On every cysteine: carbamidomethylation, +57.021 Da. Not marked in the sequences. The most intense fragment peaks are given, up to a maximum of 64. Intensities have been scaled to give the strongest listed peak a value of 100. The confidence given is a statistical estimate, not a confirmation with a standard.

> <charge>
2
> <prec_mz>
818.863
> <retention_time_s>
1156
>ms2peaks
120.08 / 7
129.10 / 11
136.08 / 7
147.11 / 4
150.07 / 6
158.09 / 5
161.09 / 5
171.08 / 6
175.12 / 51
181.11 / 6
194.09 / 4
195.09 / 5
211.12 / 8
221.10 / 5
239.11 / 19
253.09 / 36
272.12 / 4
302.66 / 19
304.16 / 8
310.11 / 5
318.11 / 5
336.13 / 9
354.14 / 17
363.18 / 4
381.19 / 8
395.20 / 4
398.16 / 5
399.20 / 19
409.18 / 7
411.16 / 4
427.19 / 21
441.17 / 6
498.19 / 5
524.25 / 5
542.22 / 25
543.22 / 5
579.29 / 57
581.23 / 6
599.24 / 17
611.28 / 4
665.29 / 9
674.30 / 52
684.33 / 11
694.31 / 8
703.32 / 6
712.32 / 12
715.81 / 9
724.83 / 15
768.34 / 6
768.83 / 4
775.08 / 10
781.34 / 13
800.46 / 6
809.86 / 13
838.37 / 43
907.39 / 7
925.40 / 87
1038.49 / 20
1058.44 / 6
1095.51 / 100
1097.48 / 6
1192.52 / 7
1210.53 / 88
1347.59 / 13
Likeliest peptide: TSTHDGLSGSDFQER, 99%
Modifications: none; Molecular formula: C66H101N21O28; Intensity explained: 86%; Cleavages seen: 13 of 14; Source protein: Calcium-transporting ATPase (EmuJ_001191500, A0A068XUQ1); Protein positions: 58-72; Taxon: Echinococcus multilocularis; Order not shown by the fragments: F12-Q13
Peak assignments:
m/z 120.08: immonium F
m/z 158.09: y1-17
m/z 161.09: a2
m/z 171.08: b2-18
m/z 175.12: y1
m/z 211.12: internal TH-28
m/z 221.10: internal TH-18
m/z 239.11: internal TH
m/z 253.09: internal HD
m/z 272.12: b3-18
m/z 304.16: y2
m/z 310.11: internal HDG
m/z 336.13: internal THD-18
m/z 354.14: internal THD
m/z 399.20: a4
m/z 409.18: b4-18
m/z 411.16: internal THDG
m/z 427.19: b4
m/z 542.22: b5
m/z 579.29: y4
m/z 581.23: b6-18
m/z 599.24: b6
m/z 665.29: y12-18^2+
m/z 674.30: y12^2+
m/z 684.33: a7
m/z 694.31: y5
m/z 712.32: b7
m/z 715.81: y13-18^2+
m/z 724.83: y13^2+
m/z 768.34: y14^2+
m/z 781.34: y6
m/z 809.86: precursor-18^2+
m/z 838.37: y7
m/z 907.39: y8-18
m/z 925.40: y8
m/z 1038.49: y9
m/z 1058.44: b11
m/z 1095.51: y10
m/z 1192.52: y11-18
m/z 1210.53: y11
m/z 1347.59: y12

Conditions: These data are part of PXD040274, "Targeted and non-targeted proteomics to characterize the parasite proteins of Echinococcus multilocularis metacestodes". Sample organism: Echinococcus multilocularis. Sample details: material: metacestode vesicle tissue; method: nanoLC C18, Q Exactive, data-dependent label-free. Protein cleavage by trypsin. Fragmentation | HCD.